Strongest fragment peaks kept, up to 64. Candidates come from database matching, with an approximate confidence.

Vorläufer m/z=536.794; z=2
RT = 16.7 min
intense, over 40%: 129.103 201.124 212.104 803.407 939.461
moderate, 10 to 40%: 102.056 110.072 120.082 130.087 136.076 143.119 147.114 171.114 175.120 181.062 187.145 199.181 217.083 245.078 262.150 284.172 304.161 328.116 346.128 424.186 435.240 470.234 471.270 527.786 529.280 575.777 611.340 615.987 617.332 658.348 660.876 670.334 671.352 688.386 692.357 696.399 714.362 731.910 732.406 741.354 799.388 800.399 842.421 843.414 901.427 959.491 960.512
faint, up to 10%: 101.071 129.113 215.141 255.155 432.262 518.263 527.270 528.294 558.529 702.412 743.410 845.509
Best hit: LGVDQQGISR (prob. 0.99)
Modifications: none
Theoretical neutral mass: 1071.5673 Da
Share of listed intensity explained: 18%
Bond coverage: 7 of 9
Observed mass: 1071.573 Da
Stretches of unproven order: G7-I8
Annotated peaks: 175.120 -> y1 +R; 262.150 -> y2 +S; 432.262 -> y4 +GI; 688.386 -> y6 +QQ; 803.407 -> y7 +D; 959.491 -> y9 +GV; 171.114 -> b2 +LG; 671.352 -> y6-NH3; 143.119 -> a2; 527.786 -> parent-H2O++; 101.071 -> Q immonium; 129.113 -> R immonium

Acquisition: Sample conditions: material: cells; genotype: wild type; treatment: electron donor: methanol; dose: 20 mM; medium: sulfate basal medium with cobalt and vitamin B12; time: mid-exponential phase. The digestion used trypsin. Which instrument and fragmentation? Orbitrap Exploris 480 and HCD.